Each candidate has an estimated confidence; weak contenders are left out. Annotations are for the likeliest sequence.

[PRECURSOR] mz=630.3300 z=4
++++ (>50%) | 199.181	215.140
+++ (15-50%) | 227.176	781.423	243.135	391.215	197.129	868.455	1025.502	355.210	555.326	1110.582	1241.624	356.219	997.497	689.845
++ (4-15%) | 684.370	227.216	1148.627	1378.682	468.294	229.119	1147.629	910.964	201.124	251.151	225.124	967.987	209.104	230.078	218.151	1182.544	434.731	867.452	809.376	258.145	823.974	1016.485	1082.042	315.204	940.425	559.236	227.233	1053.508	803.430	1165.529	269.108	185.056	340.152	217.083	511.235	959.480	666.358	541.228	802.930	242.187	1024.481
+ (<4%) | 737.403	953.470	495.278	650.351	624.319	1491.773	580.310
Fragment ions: 218.151: y2 +AK | 355.210: y3 +H | 468.294: y4 +L | 555.326: y5 +S | 684.370: y6 +E | 781.423: y7 +P | 391.215: y7(2+) | 868.455: y8 +S | 434.731: y8(2+) | 997.497: y9 +E | 1110.582: y10 +L | 1241.624: y11 +M | 1378.682: y12 +H | 689.845: y12(2+) | 1491.773: y13 +L | 802.930: y14(2+) +L | 867.452: y15(2+) +E | 910.964: y16(2+) +S | 967.987: y17(2+) +N | 1025.502: y18(2+) +D | 1082.042: y19(2+) +I | 227.176: b2 +LL | 356.219: b3 +E | 201.124: y2-NH3 | 666.358: y6-H2O | 959.480: y17-NH3(2+) | 199.181: a2 | 209.104: int HA | 215.140: int LE-CO | 217.083: int SE | 225.124: int LE-H2O | 229.119: int ID | 230.078: int DN | 243.135: int LE | 251.151: int LH | 269.108: int HM | 495.278: int LLHM | 511.235: int HMLE | 803.430: y14(2+) iso1
Putative peptide: LLEIDNSELLHMLESPESLHAK, 99%
PTMs: none | Chemical formula: C110H180N28O37S | Intensity explained: 80% | Bonds covered: 19 of 21 | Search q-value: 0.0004 | Observed mass: 2517.291 Da | Termini: one end was not made by the enzyme | Residues whose order the peaks leave open: A21-K22

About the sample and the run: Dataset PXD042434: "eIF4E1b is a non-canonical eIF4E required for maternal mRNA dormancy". Organism of origin: Danio rerio. The study asks how the germline-specific cap-binding protein eIF4E1b stores and represses maternal mRNAs in zebrafish. Interaction partners were identified by anti-GFP immunoprecipitation with mass spectrometry from oocytes and embryos expressing GFP-tagged eIF4E1b or eIF4E1c, with wild-type lysates as bead controls. TMT proteomics of embryo stages and proteomics of mutant gonads were also performed. Cleavage enzyme: trypsin. MS2 fragmentation method: HCD.